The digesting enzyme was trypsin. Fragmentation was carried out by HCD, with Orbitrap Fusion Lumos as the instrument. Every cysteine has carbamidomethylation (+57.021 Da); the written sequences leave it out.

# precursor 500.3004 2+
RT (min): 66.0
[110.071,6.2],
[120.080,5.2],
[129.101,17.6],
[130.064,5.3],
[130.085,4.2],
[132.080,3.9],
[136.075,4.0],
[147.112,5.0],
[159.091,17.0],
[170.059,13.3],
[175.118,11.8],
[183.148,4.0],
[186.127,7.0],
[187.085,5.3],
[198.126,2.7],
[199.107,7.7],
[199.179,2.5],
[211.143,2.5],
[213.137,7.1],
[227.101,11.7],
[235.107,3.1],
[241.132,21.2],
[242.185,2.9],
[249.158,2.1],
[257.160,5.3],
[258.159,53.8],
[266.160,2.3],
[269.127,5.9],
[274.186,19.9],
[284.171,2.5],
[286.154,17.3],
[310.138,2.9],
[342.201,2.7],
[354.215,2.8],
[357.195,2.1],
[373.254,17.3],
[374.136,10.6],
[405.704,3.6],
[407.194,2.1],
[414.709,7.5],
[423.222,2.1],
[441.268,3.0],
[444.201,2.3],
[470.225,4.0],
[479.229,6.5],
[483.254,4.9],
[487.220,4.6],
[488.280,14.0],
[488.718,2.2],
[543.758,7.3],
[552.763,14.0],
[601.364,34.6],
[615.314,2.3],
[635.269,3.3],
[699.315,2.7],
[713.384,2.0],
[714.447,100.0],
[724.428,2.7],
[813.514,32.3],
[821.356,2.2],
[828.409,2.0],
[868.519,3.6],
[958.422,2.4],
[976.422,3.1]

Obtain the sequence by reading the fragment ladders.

The 2+ precursor ion, m/z 500.3004, has neutral mass 998.586 Da.

Start at 19.018 (water plus a proton) and follow the y series from the C-terminus:
y1 175.118: +156.100 = R
y2 274.186: +99.068 = V
y3 373.254: +99.068 = V
y4 488.280: +115.026 = D
y5 601.364: +113.084 = L/I
y6 714.447: +113.083 = L/I
y7 813.514: +99.067 = V
From: last y ion; to: whole peptide (MH+); difference: 186.08 = W

Match: WVILDVVR, calculated mass 998.591 Da. The mass differences alone cannot distinguish L from I.

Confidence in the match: confident
Annotated peaks: imm. W at 159.091; y(1) at 175.118; y(2)-NH3 at 257.160; a(2) at 258.159; y(2) at 274.186; b(2) at 286.154; ILD internal at 342.201; y(3) at 373.254; VILD internal at 441.268; y(4) at 488.280; y(5) at 601.364; y(6) at 714.447; y(7) at 813.514